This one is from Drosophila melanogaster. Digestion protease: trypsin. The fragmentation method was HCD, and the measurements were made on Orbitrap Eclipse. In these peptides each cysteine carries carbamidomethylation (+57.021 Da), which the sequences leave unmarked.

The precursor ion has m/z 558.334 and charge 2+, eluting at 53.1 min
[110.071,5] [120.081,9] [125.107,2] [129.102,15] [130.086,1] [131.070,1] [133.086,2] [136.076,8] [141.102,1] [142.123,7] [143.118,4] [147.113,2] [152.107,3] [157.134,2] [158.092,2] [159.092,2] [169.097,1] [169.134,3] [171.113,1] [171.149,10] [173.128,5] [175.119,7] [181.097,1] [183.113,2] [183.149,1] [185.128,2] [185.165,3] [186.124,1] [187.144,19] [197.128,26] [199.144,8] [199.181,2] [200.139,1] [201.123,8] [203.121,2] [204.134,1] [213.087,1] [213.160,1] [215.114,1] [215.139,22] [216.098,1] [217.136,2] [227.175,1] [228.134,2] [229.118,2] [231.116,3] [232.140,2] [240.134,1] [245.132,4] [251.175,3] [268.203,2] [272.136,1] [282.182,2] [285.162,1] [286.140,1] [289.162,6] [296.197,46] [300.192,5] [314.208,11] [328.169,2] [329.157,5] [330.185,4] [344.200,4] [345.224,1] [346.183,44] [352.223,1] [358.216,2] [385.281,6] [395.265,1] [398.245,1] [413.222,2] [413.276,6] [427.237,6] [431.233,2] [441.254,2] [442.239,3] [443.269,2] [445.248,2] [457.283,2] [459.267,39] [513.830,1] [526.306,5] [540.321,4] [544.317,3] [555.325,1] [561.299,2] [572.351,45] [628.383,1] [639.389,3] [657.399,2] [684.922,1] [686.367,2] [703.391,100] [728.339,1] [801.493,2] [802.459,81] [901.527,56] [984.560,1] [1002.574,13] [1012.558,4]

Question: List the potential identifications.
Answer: LTVVMLLGGGR
Probability: 0.99

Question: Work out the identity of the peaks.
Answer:
y1	175.119
y2	232.140
y3	289.162
y4	346.183
y5	459.267
y6	572.351
y7	703.391
y8	802.459
y9	901.527
y10	1002.574
b2	215.139
b3	314.208
b4	413.276
b5	544.317
b6	657.399
y1-NH3	158.092
y2-NH3	215.114
y3-NH3	272.136
y4-NH3	329.157
y5-NH3	442.239
y6-NH3	555.325
y7-NH3	686.367
y10-H2O	984.560
b2-H2O	197.128
b3-H2O	296.197
b4-H2O	395.265
b5-H2O	526.306
b6-H2O	639.389
a2	187.144
a4	385.281
LG-CO internal	143.118
LG internal	171.113
VV-CO internal	171.149
TV-CO internal	173.128
TV-H2O internal	183.113
VV internal	199.144
LL-CO internal	199.181
TV internal	201.123
VM-CO internal	203.121
ML-CO internal	217.136
LL internal	227.175
LGG internal	228.134
VM internal	231.116
ML internal	245.132
TVV-H2O internal	282.182
TVV internal	300.192
VVM internal	330.185
VML internal	344.200
MLL internal	358.216
TVVM internal	431.233
VVML internal	443.269
VMLL internal	457.283

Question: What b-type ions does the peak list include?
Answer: b2, b3, b4, b5 and b6.